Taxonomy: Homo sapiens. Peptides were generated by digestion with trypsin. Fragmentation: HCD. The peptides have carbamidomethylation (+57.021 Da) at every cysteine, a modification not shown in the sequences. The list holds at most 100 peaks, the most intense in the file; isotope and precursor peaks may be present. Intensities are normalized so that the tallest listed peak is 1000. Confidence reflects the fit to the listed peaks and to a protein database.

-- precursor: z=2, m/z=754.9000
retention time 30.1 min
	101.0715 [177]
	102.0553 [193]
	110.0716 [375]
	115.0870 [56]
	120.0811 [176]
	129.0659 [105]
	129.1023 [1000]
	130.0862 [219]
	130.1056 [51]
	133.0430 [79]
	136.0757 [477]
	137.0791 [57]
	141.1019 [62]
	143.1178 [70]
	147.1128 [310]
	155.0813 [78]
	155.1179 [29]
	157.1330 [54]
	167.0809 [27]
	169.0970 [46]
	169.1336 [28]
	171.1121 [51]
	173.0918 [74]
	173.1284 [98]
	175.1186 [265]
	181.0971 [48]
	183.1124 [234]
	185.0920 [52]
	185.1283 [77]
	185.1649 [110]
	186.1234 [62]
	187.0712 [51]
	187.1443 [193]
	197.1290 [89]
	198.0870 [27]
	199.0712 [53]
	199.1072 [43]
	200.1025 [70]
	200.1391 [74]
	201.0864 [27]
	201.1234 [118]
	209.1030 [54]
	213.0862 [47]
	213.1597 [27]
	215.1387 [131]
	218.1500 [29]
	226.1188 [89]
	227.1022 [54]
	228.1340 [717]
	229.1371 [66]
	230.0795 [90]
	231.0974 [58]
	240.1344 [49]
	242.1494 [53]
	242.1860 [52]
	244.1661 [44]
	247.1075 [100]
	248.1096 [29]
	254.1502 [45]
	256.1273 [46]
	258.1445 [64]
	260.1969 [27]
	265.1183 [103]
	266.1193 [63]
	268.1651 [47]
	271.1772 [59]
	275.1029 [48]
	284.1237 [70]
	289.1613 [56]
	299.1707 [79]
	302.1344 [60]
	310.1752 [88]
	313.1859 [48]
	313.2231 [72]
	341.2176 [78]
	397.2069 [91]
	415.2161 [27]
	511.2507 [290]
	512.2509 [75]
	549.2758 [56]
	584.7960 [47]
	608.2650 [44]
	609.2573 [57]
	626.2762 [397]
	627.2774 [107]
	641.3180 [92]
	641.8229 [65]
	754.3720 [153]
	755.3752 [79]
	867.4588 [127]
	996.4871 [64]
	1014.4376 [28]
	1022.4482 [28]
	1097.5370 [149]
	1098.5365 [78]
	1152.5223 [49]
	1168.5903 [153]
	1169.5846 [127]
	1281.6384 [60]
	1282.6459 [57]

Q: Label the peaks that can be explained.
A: y1 +K 147.1128, y2 +Y 310.1752, y3 +S 397.2069, y4 +N 511.2507, y5 +N[Deamidated] 626.2762, y7 +LK 867.4588, y8 +E 996.4871, y9 +T 1097.5370, y9++ 549.2758, y10 +A 1168.5903, y10++ 584.7960, b2 +GA 129.0659, b3 +V 228.1340, b4 +I 341.2176, y1-H2O 129.1023, y1-NH3 130.0862, y5-H2O 608.2650, y5-NH3 609.2573, a2 101.0715, a3 200.1391, a4 313.2231, int. ATE-H2O 284.1237, int. ATE 302.1344, int. IATE 415.2161, imm(E) 102.0553, imm(Y) 136.0757, y1-H2O iso1 130.1056, imm(Y) iso1 137.0791, b3 iso1 229.1371, y4 iso1 512.2509, y5 iso1 627.2774, y9 iso1 1098.5365, y10 iso1 1169.5846

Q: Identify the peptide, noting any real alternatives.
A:
#1 GAVIATELKN[Deamidated]NSYK (98%)

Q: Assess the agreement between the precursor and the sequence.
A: A theoretical m/z of 754.9014 puts the error at -1.8 ppm.

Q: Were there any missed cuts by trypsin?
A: Number missed: 1, directly after K9.

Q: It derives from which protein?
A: Eukaryotic translation initiation factor 3 subunit D (EIF3D, O15371), residues 418 to 431.